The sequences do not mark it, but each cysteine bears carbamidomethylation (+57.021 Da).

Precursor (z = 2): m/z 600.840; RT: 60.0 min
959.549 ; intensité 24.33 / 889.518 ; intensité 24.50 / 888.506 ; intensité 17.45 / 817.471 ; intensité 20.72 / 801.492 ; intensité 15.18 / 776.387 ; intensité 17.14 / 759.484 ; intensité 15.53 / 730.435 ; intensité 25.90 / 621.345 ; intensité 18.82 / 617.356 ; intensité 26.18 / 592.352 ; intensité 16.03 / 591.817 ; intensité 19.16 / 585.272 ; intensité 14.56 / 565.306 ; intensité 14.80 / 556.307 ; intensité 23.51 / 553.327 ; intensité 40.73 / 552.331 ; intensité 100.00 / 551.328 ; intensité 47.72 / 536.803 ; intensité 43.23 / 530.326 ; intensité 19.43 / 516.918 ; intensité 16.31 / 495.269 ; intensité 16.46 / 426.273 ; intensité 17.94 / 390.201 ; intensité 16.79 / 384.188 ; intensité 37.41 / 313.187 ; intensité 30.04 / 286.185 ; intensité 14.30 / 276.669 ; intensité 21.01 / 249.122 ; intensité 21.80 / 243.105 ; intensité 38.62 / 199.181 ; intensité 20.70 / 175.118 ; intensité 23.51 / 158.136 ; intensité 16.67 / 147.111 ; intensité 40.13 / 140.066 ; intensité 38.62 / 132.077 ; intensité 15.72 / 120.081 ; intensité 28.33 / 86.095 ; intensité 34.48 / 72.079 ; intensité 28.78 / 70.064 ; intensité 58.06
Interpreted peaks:
y1 +R: 175.118
y4 +ELI: 530.326
y5 +S: 617.356
y6 +L: 730.435
y7 +S: 817.471
y8 +A: 888.506
y10(2+) +PS: 536.803
y11(2+) +G: 565.306
b5: 384.188
y11-18(2+): 556.307
prec-18(2+): 591.817
Imm-P: 70.064
Imm-L/I: 86.095
Peptide matches: {"AGPSASLSELIR": "probable"}
Chemical formula: C51H89N15O18
Calculated monoisotopic mass: 1199.6510 Da
Intensity explained: 34%
Cleavages seen: 8 of 11
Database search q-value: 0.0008
Measured neutral mass: 1199.665 Da
Order not shown by the fragments: P3-S4, E9-I11

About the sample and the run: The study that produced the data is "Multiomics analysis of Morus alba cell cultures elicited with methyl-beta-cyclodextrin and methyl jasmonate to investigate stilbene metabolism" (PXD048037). The sample was sourced from Morus alba. Conditions of this sample: material: suspension culture cells; extract: total protein, phenol extraction, tryptic digest. The protein sample was treated with trypsin for digestion. Data were collected with CID fragmentation on 6550 iFunnel Q-TOF LC/MS.